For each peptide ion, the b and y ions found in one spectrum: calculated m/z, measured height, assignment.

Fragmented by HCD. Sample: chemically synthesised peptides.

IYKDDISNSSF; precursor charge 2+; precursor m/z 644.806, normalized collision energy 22
166.086[75] [y1]; 253.118[92] [y2]; 277.155[42] [b2]; 340.150[29] [y3]; 405.250[7] [b3]; 454.193[12] [y4]; 475.235[9] [b8(2+)]; 518.751[33] [b9(2+)]; 520.277[8] [b4]; 541.225[66] [y5]
562.267[30] [b10(2+)]; 588.264[11] [y10(2+)]; 635.304[27] [b5]; 654.309[9] [y6]; 748.388[100] [b6]; 769.336[3] [y7]; 835.420[28] [b7]; 884.363[11] [y8]; 949.463[44] [b8]; 1012.458[95] [y9]
1036.495[69] [b9]; 1123.527[45] [b10]; 1175.521[37] [y10]

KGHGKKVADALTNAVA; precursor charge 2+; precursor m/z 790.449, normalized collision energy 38
189.123[43] [y2]; 323.183[100] [b3]; 380.204[31] [b4]; 403.753[17] [b8(2+)]; 461.267[29] [b9(2+)]; 496.785[51] [b10(2+)]; 508.299[62] [b5]; 553.327[75] [b11(2+)]; 603.851[51] [b12(2+)]; 636.394[21] [b6]
660.873[100] [b13(2+)]; 696.391[92] [b14(2+)]; 806.500[39] [b8]; 921.526[44] [b9]; 992.564[56] [b10]; 1105.648[59] [b11]; 1206.695[21] [b12]

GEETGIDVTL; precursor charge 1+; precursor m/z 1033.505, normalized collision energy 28
187.071[27] [b2]; 233.150[23] [y2]; 316.114[36] [b3]; 417.162[35] [b4]; 474.183[69] [b5]; 587.267[78] [b6]; 702.294[69] [b7]; 718.398[12] [y7]; 801.362[100] [b8]; 902.410[48] [b9]

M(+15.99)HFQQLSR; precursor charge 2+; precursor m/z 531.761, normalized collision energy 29
175.119[9] [y1]; 262.151[9] [y2]; 285.102[36] [b2]; 375.235[7] [y3]; 389.714[1] [y6(2+)]; 432.170[12] [b3]; 458.243[34] [y7(2+)]; 503.294[14] [y4]; 560.229[4] [b4]; 631.352[40] [y5]
688.287[3] [b5]; 778.421[100] [y6]; 801.371[3] [b6]; 888.403[1] [b7]; 915.480[10] [y7]

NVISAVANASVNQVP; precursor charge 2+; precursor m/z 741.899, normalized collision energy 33
116.071[67] [y1]; 214.119[100] [b2]; 215.139[14] [y2]; 327.203[42] [b3]; 414.235[10] [b4]; 485.272[13] [b5]; 584.340[22] [b6]; 655.377[9] [b7]; 714.378[10] [y7]; 769.420[6] [b8]
840.457[21] [b9]; 927.489[13] [b10]; 1268.659[8] [b13]

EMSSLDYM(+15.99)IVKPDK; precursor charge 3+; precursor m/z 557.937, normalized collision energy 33
147.113[25] [y1]; 261.090[11] [b2]; 262.140[10] [y2]; 348.122[2] [b3]; 359.193[100] [y3]; 423.741[14] [y7(2+)]; 487.287[49] [y4]; 505.273[36] [y8(2+)]; 548.238[2] [b5]; 562.786[53] [y9(2+)]
586.356[38] [y5]; 619.328[37] [y10(2+)]; 662.844[20] [y11(2+)]; 699.440[35] [y6]; 706.361[32] [y12(2+)]; 763.349[2] [b13(2+)]; 771.881[2] [y13(2+)]; 846.475[20] [y7]; 1009.539[11] [y8]; 1124.566[14] [y9]
1237.650[2] [y10]

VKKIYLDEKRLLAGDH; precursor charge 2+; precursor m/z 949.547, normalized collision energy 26
156.077[27] [y1]; 228.171[6] [b2]; 328.125[12] [y3]; 356.266[6] [b3]; 399.162[14] [y4]; 469.350[12] [b4]; 512.246[4] [y5]; 632.413[5] [b5]; 771.917[7] [y13(2+)]; 781.432[4] [y7]
835.965[28] [y14(2+)]; 860.524[7] [b7]; 872.012[100] [b15(2+)]; 900.012[7] [y15(2+)]; 909.526[9] [y8]; 989.567[7] [b8]; 1117.662[5] [b9]; 1153.596[14] [y10]; 1266.680[8] [y11]; 1429.743[15] [y12]
1542.828[9] [y13]

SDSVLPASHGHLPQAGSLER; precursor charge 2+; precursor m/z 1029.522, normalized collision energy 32
175.119[15] [y1]; 203.066[3] [b2]; 290.098[21] [b3]; 389.167[25] [b4]; 502.251[7] [b5]; 561.299[7] [y5]; 632.336[5] [y6]; 651.339[7] [y12(2+)]; 694.855[10] [y13(2+)]; 778.900[100] [y15(2+)]
835.442[17] [y16(2+)]; 857.448[88] [y8]; 928.492[20] [y18(2+)]; 951.453[7] [b10]; 970.532[25] [y9]; 1088.512[16] [b11]; 1107.591[14] [y10]; 1164.612[44] [y11]; 1201.596[21] [b12]; 1301.671[21] [y12]
1388.703[11] [y13]; 1459.740[6] [y14]; 1556.793[51] [y15]

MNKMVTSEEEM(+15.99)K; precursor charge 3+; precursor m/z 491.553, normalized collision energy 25
147.113[22] [y1]; 246.091[11] [b2]; 294.148[12] [y2]; 353.175[16] [b6(2+)]; 374.186[13] [b3]; 384.658[23] [y6(2+)]; 396.691[6] [b7(2+)]; 423.191[9] [y3]; 435.181[18] [y7(2+)]; 505.226[17] [b4]
552.233[43] [y4]; 604.295[24] [b5]; 614.283[33] [y10(2+)]; 671.305[100] [y11(2+)]; 681.276[36] [y5]; 705.342[16] [b6]; 768.308[70] [y6]; 792.374[5] [b7]; 869.356[35] [y7]; 968.424[10] [y8]
1099.465[7] [y9]

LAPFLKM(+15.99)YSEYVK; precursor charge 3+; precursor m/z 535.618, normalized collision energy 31
147.113[32] [y1]; 185.128[38] [b2]; 246.181[14] [y2]; 409.245[12] [y3]; 429.250[1] [b4]; 532.260[21] [y8(2+)]; 538.287[8] [y4]; 588.802[39] [y9(2+)]; 625.319[19] [y5]; 662.336[54] [y10(2+)]
710.863[100] [y11(2+)]; 746.381[13] [y12(2+)]; 788.383[20] [y6]; 935.418[19] [y7]; 1063.513[12] [y8]; 1176.597[13] [y9]

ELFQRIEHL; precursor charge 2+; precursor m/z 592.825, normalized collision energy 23
132.102[4] [y1]; 243.134[10] [b2]; 269.161[33] [y2]; 390.202[2] [b3]; 398.203[9] [y3]; 471.761[21] [y7(2+)]; 511.287[2] [y4]; 527.277[100] [b8(2+)]; 528.303[12] [y8(2+)]; 667.389[5] [y5]
674.362[4] [b5]; 787.446[10] [b6]; 795.447[11] [y6]; 916.489[49] [b7]; 942.516[22] [y7]; 1053.548[4] [b8]

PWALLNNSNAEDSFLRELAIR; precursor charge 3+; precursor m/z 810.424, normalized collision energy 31
175.119[17] [y1]; 284.139[63] [b2]; 288.203[4] [y2]; 355.176[78] [b3]; 468.261[29] [b4]; 552.830[23] [y9(2+)]; 581.345[10] [b5]; 610.343[7] [y10(2+)]; 695.388[12] [b6]; 767.405[11] [y13(2+)]
810.921[66] [y14(2+)]; 867.942[19] [y15(2+)]; 924.964[85] [y16(2+)]; 979.474[6] [b17(2+)]; 981.506[75] [y17(2+)]; 1038.048[52] [y18(2+)]; 1073.566[100] [y19(2+)]; 1166.606[13] [y20(2+)]